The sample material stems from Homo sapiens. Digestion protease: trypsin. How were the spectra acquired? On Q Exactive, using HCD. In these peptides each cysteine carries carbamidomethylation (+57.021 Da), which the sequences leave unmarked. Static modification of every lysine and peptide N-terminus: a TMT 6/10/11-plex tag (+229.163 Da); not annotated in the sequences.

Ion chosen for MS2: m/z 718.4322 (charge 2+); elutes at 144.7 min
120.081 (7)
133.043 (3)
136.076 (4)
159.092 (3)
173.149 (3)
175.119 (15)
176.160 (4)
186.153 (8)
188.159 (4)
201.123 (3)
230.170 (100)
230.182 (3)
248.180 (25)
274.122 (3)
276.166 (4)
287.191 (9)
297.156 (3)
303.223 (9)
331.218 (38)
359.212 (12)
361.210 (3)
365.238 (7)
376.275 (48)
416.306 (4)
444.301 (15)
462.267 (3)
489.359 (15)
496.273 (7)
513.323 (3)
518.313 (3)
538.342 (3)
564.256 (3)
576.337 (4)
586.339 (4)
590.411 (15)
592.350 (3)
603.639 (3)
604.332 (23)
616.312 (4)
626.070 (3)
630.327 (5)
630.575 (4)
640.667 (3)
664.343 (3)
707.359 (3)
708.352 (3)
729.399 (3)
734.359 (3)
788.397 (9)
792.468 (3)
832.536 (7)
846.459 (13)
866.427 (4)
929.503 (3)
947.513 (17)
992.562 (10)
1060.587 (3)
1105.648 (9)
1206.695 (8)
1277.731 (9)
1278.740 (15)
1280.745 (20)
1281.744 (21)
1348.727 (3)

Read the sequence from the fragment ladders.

The precursor sits at m/z 718.4322 with charge 2+, so the neutral mass is 1434.850 Da.

y fragments, read from the C-terminus, starting with one water and one proton (19.018):
y1 376.275: +357.257 = K(+229.16)
y2 489.359: +113.084 = L/I
y3 590.411: +101.052 = T
y5 832.536: +242.125 = a gap that could be E + L/I
y6 992.562: +160.026 = C(+57.02)
y7 1105.648: +113.086 = L/I
Remaining mass between the last y ion and MH+: 330.21 = T with the terminal +229.16

We read the b series from the N-terminus, starting from a proton (1.007):
b1 331.218: +330.211 = T with the terminal +229.16
b2 444.301: +113.083 = L/I
b3 604.332: +160.031 = C(+57.02)
b5 846.459: +242.127 = a gap that could be E + L/I
b6 947.513: +101.054 = T
b7 1060.587: +113.074 = L/I
Delta mass, final b ion to full peptide (MH+ minus water): 357.26 = K(+229.16)

Sequence with mass gaps: TLC[242.127 Da]TLK. Leu and Ile weigh the same, so both are written L.

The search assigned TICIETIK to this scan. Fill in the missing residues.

IE weighs 242.127, for the gap of 242.127.
Calculated mass 1434.852 Da; observed 1434.850 Da.

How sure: 99%
Marked peaks: imm C(cam) (133.043), intact tag (230.170), a1 (303.223), b1 (331.218), y1 (376.275), a2 (416.306), b2 (444.301), y2 (489.359), a3 (576.337), y3 (590.411), b3 (604.332), y5 (832.536), b5 (846.459), b6-H2O (929.503), b6 (947.513), y6 (992.562), b7 (1060.587), y7 (1105.648)